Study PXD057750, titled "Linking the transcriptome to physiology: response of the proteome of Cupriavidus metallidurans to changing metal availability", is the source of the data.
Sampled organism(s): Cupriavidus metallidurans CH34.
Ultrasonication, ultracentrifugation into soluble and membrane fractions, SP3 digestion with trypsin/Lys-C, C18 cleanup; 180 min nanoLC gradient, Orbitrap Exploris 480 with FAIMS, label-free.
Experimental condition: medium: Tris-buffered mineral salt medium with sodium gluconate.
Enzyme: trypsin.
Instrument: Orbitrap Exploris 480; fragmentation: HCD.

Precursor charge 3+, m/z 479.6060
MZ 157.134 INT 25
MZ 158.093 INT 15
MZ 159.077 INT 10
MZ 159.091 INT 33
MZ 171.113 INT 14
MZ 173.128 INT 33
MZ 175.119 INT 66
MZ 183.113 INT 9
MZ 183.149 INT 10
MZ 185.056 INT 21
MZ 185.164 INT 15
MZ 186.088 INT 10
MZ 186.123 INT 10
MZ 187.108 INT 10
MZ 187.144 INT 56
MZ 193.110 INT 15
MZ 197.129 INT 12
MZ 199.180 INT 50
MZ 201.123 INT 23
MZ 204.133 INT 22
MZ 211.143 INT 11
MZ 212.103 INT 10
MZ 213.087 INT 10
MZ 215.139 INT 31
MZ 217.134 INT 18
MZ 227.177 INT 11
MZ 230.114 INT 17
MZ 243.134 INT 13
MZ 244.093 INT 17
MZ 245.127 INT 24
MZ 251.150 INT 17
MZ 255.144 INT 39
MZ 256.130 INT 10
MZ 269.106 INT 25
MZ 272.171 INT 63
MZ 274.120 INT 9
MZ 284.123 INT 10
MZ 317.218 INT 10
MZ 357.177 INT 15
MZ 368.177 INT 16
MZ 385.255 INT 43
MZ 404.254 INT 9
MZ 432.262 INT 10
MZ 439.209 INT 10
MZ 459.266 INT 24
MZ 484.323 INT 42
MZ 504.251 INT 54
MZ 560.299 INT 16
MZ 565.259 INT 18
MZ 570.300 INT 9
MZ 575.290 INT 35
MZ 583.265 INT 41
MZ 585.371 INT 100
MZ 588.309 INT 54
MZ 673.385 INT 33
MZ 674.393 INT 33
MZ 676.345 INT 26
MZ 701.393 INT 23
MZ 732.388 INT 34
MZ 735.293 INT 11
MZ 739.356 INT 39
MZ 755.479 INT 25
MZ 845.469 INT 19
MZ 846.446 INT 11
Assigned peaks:
mz,ion
158.093,y1-NH3
175.119,y1
255.144,y2-NH3
269.106,b2
272.171,y2
368.177,b3
385.255,y3
439.209,b4
484.323,y4
565.259,b6-H2O
583.265,b6
585.371,y5
739.356,b8
755.479,y7
Proposed peptides:
#1 HMVASGVGITVLPR (very high, 99%)
Mods: none | Monoisotopic mass: 1435.7970 Da | Share of listed intensity explained: 35% | Bonds covered: 11 of 13 | Protein: Oxidative stress-inducible genes activator (oxyR, Q1LJ62) | Protein positions: 235-248 | Species: Cupriavidus metallidurans